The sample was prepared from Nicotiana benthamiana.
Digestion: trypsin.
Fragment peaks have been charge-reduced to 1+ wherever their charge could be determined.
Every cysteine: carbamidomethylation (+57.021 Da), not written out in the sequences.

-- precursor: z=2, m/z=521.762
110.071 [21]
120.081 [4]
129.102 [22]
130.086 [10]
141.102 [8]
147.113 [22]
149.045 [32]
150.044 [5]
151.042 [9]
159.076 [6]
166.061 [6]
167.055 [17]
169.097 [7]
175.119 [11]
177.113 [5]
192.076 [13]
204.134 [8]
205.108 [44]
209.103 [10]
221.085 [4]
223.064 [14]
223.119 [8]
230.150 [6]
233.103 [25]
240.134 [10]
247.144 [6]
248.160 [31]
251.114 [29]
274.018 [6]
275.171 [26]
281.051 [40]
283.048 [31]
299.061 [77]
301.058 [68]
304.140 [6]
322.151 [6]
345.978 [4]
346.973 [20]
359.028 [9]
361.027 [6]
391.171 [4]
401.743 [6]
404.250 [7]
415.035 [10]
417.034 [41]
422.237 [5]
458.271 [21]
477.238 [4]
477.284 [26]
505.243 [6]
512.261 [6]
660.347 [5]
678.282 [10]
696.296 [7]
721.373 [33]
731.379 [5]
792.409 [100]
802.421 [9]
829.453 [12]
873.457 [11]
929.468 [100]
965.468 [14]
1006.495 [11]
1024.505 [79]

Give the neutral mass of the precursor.
Evaluating 2 × (m/z − 1.00728) gives 1041.509 Da.

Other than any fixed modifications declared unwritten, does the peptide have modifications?
Yes: acetylation on the N-terminus.

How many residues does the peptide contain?
A total of 10 residues.

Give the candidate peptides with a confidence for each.
(ac)-AHASTEGVTK - 85%

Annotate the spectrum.
y1 (147.113), y2 (248.160), y4 (404.250), y7 (721.373), y8 (792.409), y9 (929.468), b2 (251.114), b3 (322.151), b7 (696.296), y1-18 (129.102), y1-17 (130.086), y2-18 (230.150), b2-18 (233.103), b3-18 (304.140), b4-18 (391.171), b7-18 (678.282), a2 (223.119), immonium H (110.071)